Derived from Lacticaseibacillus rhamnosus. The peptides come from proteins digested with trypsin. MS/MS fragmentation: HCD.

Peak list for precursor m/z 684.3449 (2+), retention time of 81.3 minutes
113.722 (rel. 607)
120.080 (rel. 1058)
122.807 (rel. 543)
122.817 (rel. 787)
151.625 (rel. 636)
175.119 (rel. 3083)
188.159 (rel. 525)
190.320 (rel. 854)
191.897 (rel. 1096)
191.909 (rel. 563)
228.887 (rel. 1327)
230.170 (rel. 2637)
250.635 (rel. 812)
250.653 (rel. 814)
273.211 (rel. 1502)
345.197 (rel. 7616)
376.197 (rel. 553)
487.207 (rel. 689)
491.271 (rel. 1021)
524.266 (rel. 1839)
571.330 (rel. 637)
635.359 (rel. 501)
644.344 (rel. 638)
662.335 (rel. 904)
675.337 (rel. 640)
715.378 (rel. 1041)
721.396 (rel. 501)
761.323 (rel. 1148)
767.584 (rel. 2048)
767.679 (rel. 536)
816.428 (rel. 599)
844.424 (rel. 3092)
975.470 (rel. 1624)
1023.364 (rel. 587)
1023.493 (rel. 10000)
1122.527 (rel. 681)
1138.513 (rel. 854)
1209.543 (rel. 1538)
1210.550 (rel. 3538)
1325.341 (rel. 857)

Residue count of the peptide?
Number of residues: 10.

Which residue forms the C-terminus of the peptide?
The residue is arginine (R).

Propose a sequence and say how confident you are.
(+229.16)-DPTTAEMFAR (confidence 0.99)

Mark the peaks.
- y1, 175.119
- y4, 524.266
- y9, 1023.493
- b1, 345.197
- b4, 644.344
- b5, 715.378
- b6, 844.424
- b7, 975.470
- b8, 1122.527
- y3-NH3, 376.197
- a6, 816.428
- precursor-H2O²⁺, 675.337
- F immonium, 120.080
- intact tag, 230.170